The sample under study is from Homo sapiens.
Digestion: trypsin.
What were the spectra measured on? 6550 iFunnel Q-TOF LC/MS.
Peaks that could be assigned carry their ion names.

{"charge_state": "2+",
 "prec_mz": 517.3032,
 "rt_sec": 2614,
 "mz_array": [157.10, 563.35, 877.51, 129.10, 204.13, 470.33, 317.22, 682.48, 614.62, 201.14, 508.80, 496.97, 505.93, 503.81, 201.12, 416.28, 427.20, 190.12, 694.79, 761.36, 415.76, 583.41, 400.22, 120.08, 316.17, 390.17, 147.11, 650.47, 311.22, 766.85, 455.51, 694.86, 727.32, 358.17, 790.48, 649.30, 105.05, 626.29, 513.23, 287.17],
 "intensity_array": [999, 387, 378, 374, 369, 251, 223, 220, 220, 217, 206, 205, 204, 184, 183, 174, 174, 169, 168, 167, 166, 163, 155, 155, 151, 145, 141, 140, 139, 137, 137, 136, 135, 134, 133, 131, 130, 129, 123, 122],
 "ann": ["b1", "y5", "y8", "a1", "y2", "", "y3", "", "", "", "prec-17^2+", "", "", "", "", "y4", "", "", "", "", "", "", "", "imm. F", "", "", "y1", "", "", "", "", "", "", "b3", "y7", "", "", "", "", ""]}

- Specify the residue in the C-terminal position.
  Lysine (K).

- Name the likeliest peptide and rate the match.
  (carb)-LSNIFVIGK, 90%

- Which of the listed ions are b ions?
  b1 and b3.